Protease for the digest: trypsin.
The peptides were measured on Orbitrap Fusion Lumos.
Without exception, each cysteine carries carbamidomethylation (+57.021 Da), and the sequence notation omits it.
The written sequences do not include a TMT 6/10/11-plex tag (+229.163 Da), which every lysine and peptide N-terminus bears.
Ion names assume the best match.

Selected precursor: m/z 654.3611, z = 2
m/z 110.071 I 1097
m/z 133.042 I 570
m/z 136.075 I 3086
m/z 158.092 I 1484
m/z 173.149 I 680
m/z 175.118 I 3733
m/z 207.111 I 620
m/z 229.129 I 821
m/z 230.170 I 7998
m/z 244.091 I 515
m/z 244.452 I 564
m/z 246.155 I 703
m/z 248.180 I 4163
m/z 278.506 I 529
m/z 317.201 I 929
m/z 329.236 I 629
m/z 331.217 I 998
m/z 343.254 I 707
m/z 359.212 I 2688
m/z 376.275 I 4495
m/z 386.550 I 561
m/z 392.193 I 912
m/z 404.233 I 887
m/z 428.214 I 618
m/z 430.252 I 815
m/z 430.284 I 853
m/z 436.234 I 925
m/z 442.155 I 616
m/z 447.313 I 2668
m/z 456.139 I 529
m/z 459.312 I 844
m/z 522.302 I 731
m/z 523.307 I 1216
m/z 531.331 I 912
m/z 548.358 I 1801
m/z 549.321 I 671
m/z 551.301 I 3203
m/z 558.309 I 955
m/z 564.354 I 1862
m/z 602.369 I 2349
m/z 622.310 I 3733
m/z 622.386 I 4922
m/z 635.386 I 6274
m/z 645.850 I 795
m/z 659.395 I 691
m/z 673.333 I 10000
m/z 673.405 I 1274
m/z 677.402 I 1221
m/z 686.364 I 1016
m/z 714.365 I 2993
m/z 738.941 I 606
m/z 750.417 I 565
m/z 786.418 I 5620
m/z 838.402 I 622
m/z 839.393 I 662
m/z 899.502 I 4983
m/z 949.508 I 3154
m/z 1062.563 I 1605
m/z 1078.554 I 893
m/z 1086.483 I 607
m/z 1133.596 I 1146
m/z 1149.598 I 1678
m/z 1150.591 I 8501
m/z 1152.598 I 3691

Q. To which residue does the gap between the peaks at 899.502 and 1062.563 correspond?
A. The residue matching the gap of 163.061 is tyrosine (Y), residue mass 163.063.

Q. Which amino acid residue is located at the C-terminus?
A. Arginine, symbol R.

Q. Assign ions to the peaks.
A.
- y(1) +R, 175.118
- y(2) +A, 246.155
- y(4) +LY, 522.302
- y(5) +I, 635.386
- y(6) +D, 750.417
- y(8) +AQ, 949.508
- b(1) +E, 359.212
- b(2) +A, 430.252
- b(3) +Q, 558.309
- b(4) +D, 673.333
- b(5) +I, 786.418
- b(6) +L, 899.502
- b(7) +Y, 1062.563
- b(8) +A, 1133.596
- y(1)-NH3, 158.092
- y(2)-NH3, 229.129
- y(3)-NH3, 392.193
- a(1), 331.217
- p-NH3++, 645.850
- internal AQDI, 428.214
- imm(Y), 136.075
- tag ion, 230.170

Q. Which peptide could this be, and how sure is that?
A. EAQDILYAR, probability 99%

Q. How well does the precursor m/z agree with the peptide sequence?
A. The error is -0.6 ppm, given a calculated m/z of 654.3615.